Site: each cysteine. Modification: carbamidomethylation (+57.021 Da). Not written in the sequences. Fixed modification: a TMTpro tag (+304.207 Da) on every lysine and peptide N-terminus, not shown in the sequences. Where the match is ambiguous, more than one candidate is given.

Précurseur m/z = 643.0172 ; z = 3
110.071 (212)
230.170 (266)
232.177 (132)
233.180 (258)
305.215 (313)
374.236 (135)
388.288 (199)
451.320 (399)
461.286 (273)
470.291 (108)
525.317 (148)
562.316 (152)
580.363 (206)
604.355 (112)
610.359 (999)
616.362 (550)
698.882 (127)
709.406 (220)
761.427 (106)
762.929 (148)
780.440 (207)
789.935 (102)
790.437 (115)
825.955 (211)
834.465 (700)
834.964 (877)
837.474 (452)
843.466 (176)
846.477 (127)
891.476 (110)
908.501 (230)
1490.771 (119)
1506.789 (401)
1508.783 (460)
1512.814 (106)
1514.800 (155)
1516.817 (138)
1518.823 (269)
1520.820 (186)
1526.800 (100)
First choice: S[+79.9663]KDQAEEK [0.99]
Modifications: phosphorylation on S1; Chemical formula: C61[13C]21H139N14[15N]6O29P; Monoisotopic mass: 1926.0281 Da; Explained intensity: 30%; Backbone bonds with an ion: 5 of 7; Organism: Homo sapiens; Neutral mass: 1926.030 Da; Stretches of unproven order: S1-D3
Marked peaks: tag ion (305.215); y1 (451.320); b3-H3PO4^2 (461.286); b4-H3PO4^2 (525.317); y2 (580.363); parent-H3PO4^3 (610.359); y3 (709.406); y4 (780.440); y5-NH3 (891.476); y5 (908.501)

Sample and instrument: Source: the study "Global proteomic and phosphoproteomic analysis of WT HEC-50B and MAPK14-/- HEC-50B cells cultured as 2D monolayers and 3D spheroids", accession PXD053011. Material from Homo sapiens was analysed. Proteolysis: trypsin. Setup: Orbitrap Exploris 480, HCD.